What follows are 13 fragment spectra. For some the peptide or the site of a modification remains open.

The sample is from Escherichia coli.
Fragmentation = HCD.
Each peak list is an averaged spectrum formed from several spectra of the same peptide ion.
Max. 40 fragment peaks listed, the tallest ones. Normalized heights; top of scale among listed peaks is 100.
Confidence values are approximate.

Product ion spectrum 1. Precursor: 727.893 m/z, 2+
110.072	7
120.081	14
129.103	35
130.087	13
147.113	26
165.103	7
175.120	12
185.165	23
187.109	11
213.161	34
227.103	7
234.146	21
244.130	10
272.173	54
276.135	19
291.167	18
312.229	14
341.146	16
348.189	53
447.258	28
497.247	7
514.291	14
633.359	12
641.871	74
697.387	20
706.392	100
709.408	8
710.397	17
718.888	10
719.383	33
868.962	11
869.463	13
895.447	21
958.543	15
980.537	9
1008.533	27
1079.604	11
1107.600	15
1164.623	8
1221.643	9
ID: (carb)-EPARPMVAIVGGSK (high, 99%)
Chemical formula: C62H107N19O19S
Explained intensity: 61%
Bond coverage: 9 of 13
Source protein: Phosphoglycerate kinase (pgk, P0A799)
Stretches of unproven order: P2-A3, P5-A8
Marked peaks: 641.871 y13++; 348.189 y4; 129.103 y1-H2O; 213.161 int IV; 719.383 prec-NH3++; 447.258 y5; 1008.533 b9; 147.113 y1; 185.165 int IV-CO; 895.447 b8; 234.146 y2; 291.167 y3; 341.146 b3; 1107.600 b10; 958.543 y10; 130.087 y1-NH3; 633.359 y13-NH3++; 1079.604 a10; 718.888 prec-H2O++; 1221.643 b12; 980.537 a9; 1164.623 b11; 497.247 b4

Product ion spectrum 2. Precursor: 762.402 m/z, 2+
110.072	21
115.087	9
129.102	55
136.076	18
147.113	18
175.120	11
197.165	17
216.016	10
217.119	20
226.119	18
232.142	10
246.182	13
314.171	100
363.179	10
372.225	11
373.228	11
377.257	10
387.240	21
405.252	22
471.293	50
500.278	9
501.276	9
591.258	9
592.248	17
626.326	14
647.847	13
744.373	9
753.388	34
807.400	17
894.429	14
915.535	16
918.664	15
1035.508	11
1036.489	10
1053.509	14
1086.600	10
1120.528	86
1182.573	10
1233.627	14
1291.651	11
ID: QTHAGNPALYPQVK (fairly high, 90%)
Chemical formula: C68H106N20O20
Explained intensity: 39%
Bond coverage: 6 of 13
Source protein: Transposase InsG for insertion sequence element IS4 (insG, P03835)
Stretches of unproven order: Q1-T2, H3-A4, G5-N6, P7-Y10, P11-Q12
Marked peaks: 129.102 y1-H2O; 471.293 y4; 753.388 prec-H2O++; 110.072 imm H; 136.076 imm Y; 147.113 y1; 592.248 b6-NH3; 915.535 y8; 1053.509 b10; 647.847 y12++; 246.182 y2; 1035.508 b10-H2O; 1036.489 b10-NH3; 1086.600 y10; 591.258 b6-H2O

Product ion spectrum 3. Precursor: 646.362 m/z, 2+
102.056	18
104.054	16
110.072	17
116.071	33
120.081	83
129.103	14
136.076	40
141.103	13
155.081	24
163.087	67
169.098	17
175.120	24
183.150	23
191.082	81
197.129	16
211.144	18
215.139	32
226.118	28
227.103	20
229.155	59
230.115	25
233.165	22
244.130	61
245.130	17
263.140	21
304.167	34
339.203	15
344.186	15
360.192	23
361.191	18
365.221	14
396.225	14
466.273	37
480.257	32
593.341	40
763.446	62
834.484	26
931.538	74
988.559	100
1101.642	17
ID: (carb)-FIGPAGLLAAYR (high, 99%)
Chemical formula: C61H94N16O15
Explained intensity: 63%
Bond coverage: 8 of 11
Source protein: Succinate dehydrogenase iron-sulfur subunit (sdhB, P07014)
Stretches of unproven order: G6-L7, A9-Y11
Marked peaks: 988.559 y10; 120.081 imm F; 191.082 b1; 931.538 y9; 163.087 a1; 763.446 y7; 593.341 y5; 136.076 imm Y; 466.273 y9++; 304.167 b2; 480.257 y4; 226.118 int GPA; 834.484 y8; 155.081 int GP; 175.120 y1; 361.191 b3; 1101.642 y11; 169.098 int PA; 339.203 int IGPA; 141.103 int PA-CO

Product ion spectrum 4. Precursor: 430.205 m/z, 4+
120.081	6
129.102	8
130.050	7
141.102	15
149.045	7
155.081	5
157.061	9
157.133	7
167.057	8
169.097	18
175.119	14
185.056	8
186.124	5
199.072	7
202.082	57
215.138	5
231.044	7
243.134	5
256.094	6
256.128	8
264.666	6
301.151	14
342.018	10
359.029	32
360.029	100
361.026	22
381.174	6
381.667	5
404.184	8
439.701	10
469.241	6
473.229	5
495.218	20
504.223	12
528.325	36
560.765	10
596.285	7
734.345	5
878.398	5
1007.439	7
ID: SNVPALEAC(gsh)PQKR (high, 99%)
Chemical formula: C69H116N22O25S2
Explained intensity: 31%
Bond coverage: 6 of 12
Source protein: Small ribosomal subunit protein uS12 (rpsL, P0A7S3)
Stretches of unproven order: S1-N2, P4-A5, L6-E7, A8-C9, P10-K12
Marked peaks: 202.082 b2; 528.325 y4; 301.151 b3; 175.119 y1; 504.223 y6++; 185.056 b2-NH3; 1007.439 y6; 264.666 y4++; 469.241 b5; 381.174 b4-NH3

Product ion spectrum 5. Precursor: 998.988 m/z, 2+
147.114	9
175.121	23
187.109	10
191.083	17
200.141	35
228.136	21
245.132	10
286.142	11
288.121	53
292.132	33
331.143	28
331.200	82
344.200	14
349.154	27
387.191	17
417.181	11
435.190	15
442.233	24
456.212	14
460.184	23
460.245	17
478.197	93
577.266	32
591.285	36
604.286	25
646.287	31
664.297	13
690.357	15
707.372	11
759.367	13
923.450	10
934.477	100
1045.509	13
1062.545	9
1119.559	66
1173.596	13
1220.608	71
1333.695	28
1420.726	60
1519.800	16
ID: (carb)-FTGEVSLTGQPFVMEPSK (high, 99%)
Chemical formula: C89H137N21O29S
Explained intensity: 87%
Bond coverage: 15 of 17
Source protein: Elongation factor Ts (tsf, P0A6P1)
Stretches of unproven order: P11-F12, P16-S17
Marked peaks: 934.477 y8; 478.197 b4; 331.200 y3; 1220.608 y11; 1119.559 y10; 1420.726 y13; 288.121 int TGE; 591.285 y5; 292.132 b2; 577.266 b5; 646.287 b6-H2O; 331.143 b3-H2O; 1333.695 y12; 349.154 b3; 604.286 int PFVME; 442.233 y4-H2O; 460.184 b4-H2O; 460.245 y4; 191.083 b1; 387.191 int TGEV; 1519.800 y14; 690.357 y6; 344.200 int PFV; 1045.509 b10-H2O; 664.297 b6; 759.367 b7-H2O; 286.142 int GEV; 245.132 int PF; 187.109 int VS; 147.114 y1; 1062.545 y9

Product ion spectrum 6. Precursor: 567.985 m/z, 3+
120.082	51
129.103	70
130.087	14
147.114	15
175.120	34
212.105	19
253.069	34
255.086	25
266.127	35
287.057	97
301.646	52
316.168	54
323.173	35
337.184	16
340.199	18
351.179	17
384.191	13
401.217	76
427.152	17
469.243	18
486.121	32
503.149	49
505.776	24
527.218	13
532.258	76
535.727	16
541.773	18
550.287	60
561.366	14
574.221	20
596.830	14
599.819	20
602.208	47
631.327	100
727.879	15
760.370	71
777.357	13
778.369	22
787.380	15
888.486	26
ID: HQHQAVLNNVSLTLK (fairly high, 90%)
Chemical formula: C74H124N24O22
Explained intensity: 16%
Bond coverage: 5 of 14
Source protein: Nickel import ATP-binding protein NikE (nikE, P33594)
Stretches of unproven order: H1-Q2, H3-A5, L7-V10, S11-L14
Marked peaks: 129.103 y1-H2O; 301.646 b5++; 266.127 b2; 351.179 b6++; 147.114 y1; 130.087 y1-NH3; 561.366 y5

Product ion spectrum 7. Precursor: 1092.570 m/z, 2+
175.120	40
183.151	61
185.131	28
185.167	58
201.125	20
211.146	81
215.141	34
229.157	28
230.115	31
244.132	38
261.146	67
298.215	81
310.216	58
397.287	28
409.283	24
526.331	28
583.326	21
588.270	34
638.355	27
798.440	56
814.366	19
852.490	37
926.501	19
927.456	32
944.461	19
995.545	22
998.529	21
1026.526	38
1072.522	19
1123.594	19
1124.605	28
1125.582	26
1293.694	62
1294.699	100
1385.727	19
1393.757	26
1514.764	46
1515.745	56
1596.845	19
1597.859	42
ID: AILVESGQ(deam)PVEFDEPLVVIE (high, 99%)
Chemical formula: C100H158N20O34
Explained intensity: 38%
Bond coverage: 11 of 19
Source protein: Biotin carboxyl carrier protein of acetyl-CoA carboxylase (accB, P0ABD8)
Stretches of unproven order: A1-I2, S6-G7, P9-V10, F12-D13, P15-V18, I19-E20
Marked peaks: 298.215 b3; 261.146 y2; 310.216 int PLV; 798.440 y7; 1515.745 b14; 1514.764 y13; 588.270 int PVEFD; 185.131 b2; 1124.605 b11; 526.331 b5; 397.287 b4; 409.283 int PLVV; 995.545 b10; 1385.727 y12

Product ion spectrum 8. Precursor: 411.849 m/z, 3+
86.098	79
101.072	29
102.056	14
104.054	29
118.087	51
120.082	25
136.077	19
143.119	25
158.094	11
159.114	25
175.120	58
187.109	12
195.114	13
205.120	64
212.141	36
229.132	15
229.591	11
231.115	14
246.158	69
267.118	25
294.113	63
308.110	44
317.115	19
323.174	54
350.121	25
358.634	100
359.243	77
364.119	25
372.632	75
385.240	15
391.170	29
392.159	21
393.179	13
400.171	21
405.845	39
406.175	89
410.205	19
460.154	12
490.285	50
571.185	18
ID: QATFEEMIAR with a potassium ion in place of a proton (+37.956 Da); the site is not settled (fairly high, 90%)
Source protein: Large ribosomal subunit protein uL13 (rplM, P0AA10)
Marked peaks: 406.175 prec-NH3+++; 86.098 imm L/I; 359.243 y3; 246.158 y2; 175.120 y1; 490.285 y4; 405.845 prec-H2O+++; 101.072 a1; 104.054 imm M; 120.082 imm F; 229.132 y2-NH3; 102.056 imm E; 158.094 y1-NH3

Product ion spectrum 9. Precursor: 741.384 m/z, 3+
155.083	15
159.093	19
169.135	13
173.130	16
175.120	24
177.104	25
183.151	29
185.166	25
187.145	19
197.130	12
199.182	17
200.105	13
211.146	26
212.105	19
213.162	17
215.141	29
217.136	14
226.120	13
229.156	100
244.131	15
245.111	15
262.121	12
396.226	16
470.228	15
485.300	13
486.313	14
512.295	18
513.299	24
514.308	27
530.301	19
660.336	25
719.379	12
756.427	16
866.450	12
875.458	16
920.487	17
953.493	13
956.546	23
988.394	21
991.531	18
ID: LVNSVPGLSDVTSSFAMEQIK (fairly high, 90%)
Chemical formula: C97H160N24O33S
Explained intensity: 15%
Bond coverage: 5 of 20
Source protein: DNA-binding transcriptional activator DecR (decR, P0ACJ5)
Stretches of unproven order: L1-V2, N3-V5, P6-S13, A16-K21
Marked peaks: 185.166 a2; 513.299 b5; 213.162 b2; 396.226 b4-H2O; 953.493 y8; 719.379 y6; 866.450 y7

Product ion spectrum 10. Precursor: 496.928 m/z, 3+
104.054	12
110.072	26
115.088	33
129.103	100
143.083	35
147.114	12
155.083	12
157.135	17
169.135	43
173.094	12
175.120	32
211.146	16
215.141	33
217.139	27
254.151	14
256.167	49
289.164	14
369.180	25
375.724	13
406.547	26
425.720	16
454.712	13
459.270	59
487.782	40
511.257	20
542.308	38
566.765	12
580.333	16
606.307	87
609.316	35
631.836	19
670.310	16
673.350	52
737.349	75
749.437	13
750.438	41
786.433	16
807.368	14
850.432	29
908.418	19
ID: ATVPVITHWDHGR (high, 99%)
Chemical formula: C67H101N21O18
Explained intensity: 20%
Bond coverage: 7 of 12
Source protein: Uncharacterized protein YdjI (ydjI, P77704)
Stretches of unproven order: A1-T2, P4-V5, W9-G12
Marked peaks: 609.316 y10++; 175.120 y1; 110.072 imm H; 406.547 y10+++; 511.257 y8++; 908.418 y7; 670.310 y5; 807.368 y6; 254.151 b3-H2O; 454.712 y7++; 155.083 b2-H2O; 173.094 b2

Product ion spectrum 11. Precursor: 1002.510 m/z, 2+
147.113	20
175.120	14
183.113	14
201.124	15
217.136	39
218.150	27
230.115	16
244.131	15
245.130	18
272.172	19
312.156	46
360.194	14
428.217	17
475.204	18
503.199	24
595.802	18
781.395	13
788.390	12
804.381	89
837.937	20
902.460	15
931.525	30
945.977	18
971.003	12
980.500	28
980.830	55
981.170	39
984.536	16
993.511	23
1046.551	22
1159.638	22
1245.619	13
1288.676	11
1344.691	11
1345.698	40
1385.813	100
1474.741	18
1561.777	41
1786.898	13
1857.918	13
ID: ISELSEGQ(deam)IDTLRDEVAK (high, 99%)
Chemical formula: C84H142N22O34
Explained intensity: 42%
Bond coverage: 12 of 17
Source protein: Small ribosomal subunit protein uS13 (rpsM, P0A7S9)
Stretches of unproven order: T11-V16
Marked peaks: 312.156 b3-H2O; 1561.777 y14; 1345.698 y12; 931.525 y8; 218.150 y2; 993.511 prec-H2O++; 1159.638 y10; 1046.551 y9; 147.113 y1; 837.937 y15++; 1474.741 y13; 945.977 y17++; 201.124 b2; 902.460 y16++; 183.113 b2-H2O; 1857.918 b17; 1786.898 b16; 781.395 y14++; 1288.676 y11

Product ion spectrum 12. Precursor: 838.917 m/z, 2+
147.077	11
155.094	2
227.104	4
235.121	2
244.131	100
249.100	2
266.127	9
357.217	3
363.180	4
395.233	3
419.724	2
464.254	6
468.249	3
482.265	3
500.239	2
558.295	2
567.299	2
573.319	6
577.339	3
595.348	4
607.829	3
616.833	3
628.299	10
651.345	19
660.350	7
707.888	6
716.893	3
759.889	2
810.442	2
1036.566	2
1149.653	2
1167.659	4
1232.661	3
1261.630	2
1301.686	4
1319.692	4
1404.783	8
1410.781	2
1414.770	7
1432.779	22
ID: ASSGLNEDEIQKMVR (low, 60%)
Marked peaks: 628.299 b12-NH3++; 1261.630 y10; 759.889 y13++

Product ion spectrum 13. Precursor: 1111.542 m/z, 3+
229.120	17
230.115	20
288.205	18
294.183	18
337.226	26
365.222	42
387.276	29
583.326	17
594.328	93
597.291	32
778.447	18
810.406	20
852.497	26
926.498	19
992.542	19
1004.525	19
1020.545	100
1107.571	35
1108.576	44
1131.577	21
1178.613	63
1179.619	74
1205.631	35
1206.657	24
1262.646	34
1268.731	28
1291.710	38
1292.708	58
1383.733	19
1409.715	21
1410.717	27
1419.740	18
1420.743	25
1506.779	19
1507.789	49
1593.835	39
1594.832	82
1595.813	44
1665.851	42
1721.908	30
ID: FSFINSDLQSEPLTASWFNQPLNVDFSTK (low, 60%)
Marked peaks: 1020.545 y9; 1262.646 y11; 597.291 y5; 1410.717 y12 13C; 1131.577 y10-NH3; 1409.715 y12; 810.406 y7